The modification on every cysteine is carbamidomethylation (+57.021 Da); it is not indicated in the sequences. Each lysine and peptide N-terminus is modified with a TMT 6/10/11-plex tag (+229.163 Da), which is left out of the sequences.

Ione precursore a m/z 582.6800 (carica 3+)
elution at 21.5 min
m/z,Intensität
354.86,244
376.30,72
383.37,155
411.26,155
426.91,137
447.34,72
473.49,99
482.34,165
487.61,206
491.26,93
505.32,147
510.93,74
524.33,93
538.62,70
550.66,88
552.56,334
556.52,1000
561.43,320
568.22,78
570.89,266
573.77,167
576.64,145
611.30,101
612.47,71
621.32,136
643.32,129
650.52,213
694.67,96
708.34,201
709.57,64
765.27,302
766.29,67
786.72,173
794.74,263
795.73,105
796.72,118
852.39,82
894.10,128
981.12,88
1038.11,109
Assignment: EKEEEPVAK
Estimated probability: 90%
Formula: C69[13C]12H135N14[15N]3O24
Mass error: +0.1 ppm
Explained intensity: 14%
From protein: Abasic site processing protein HMCES (HMCES, Q96FZ2)
Organism: Homo sapiens
Order not shown by the fragments: K2-E5, P6-V7
Fragment ions:
376.30 → y1
447.34 → y2
552.56 → b5²⁺
643.32 → y4
650.52 → b7²⁺
694.67 → y8²⁺

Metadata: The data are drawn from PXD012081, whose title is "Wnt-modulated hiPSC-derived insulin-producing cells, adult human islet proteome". The sample derives from Homo sapiens. Sample details: run type: fraction series; material: hiPSC-derived pancreatic endocrine cells and adult pancreatic islets (mixed in TMT pool); extract: basic pH reversed-phase peptide fraction. Digestion of the proteins employed trypsin. Instrument and fragmentation method: Orbitrap Fusion, CID. Fragment tolerance: 0.5 m/z.